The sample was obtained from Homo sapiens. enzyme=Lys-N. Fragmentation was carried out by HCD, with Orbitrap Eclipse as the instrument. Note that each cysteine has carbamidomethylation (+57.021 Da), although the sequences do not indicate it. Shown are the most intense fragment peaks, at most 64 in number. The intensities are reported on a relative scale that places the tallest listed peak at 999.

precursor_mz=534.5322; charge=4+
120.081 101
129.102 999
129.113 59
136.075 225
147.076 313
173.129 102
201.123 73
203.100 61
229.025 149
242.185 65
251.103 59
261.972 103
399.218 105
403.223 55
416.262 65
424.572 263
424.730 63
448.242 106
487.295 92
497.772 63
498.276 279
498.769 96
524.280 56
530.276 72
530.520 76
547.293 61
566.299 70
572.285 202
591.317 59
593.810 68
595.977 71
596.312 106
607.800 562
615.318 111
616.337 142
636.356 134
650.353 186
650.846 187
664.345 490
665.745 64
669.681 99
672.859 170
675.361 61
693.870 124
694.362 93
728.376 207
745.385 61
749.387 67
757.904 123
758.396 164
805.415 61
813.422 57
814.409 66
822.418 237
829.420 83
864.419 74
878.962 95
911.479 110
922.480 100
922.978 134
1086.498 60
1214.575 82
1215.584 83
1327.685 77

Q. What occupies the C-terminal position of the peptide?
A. Q = glutamine.

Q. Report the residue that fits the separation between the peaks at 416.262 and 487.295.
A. The gap comes to 71.033. The residue that fits is alanine (A), residue mass 71.037.

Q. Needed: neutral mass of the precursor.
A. 2134.100 Da [(m/z − 1.00728) × 4].

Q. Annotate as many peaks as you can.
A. y1 147.076 | y3 416.262 | y4 487.295 | y5 616.337 | y6 745.385 | y10 2+ 636.356 | y10 3+ 424.572 | y11 2+ 693.870 | y12 2+ 757.904 | y13 2+ 822.418 | y14 2+ 878.962 | y15 2+ 922.480 | y15 3+ 615.318 | y16 3+ 669.681 | b6 749.387 | b7 864.419 | y13-H2O 2+ 813.422 | p-NH3 4+ 530.276 | imm. R 129.113 | imm. Y 136.075 | y15 2+ iso1 922.978

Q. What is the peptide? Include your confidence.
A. KYSLEQDIREKEEAIRQ
ID confidence: near certain

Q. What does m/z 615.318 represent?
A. m/z 615.318 = y15 3+; the last 15 residues (SLEQDIREKEEAIRQ), charge 3+.

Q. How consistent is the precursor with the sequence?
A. The m/z should be 534.5327 in theory, so the error is -1.0 ppm.